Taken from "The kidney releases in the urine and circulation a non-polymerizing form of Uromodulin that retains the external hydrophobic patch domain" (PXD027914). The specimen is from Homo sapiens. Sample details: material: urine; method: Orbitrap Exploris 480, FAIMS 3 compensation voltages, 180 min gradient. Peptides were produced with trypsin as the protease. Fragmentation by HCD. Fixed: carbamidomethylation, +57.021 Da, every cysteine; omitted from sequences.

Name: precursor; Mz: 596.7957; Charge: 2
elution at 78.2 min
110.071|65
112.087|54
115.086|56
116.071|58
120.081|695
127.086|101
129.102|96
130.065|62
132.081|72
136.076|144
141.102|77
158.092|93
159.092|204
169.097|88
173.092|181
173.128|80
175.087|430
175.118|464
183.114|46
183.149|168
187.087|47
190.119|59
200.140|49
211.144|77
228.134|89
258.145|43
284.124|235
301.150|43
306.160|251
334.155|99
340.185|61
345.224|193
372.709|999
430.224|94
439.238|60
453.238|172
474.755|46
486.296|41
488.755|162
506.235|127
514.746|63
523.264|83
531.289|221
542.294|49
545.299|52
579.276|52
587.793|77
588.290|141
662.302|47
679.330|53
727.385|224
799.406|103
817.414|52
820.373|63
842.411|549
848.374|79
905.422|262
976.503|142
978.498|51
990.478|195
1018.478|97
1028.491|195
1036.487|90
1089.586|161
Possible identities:
1. FWDGRGEGLR (prob. 99%)
Modifications: none
Calculated monoisotopic mass: 1191.5785 Da
Intensity explained: 56%
Bonds covered: 6 of 9
Source protein: Inter-alpha-trypsin inhibitor heavy chain H4 (ITIH4, Q14624)
Peak identities:
112.087,Imm-R-NH3
120.081,Imm-F
158.092,y1-NH3
159.092,Imm-W
175.118,y1
306.160,a2
334.155,b2
345.224,y3
372.709,y7^2
430.224,y8^2
514.746,y9-NH3^2
523.264,y9^2
531.289,y5
587.793,parent-H2O^2
588.290,parent-NH3^2
662.302,b5
727.385,y7-NH3
820.373,a7
842.411,y8-NH3
848.374,b7
990.478,a9
1018.478,b9
1028.491,y9-NH3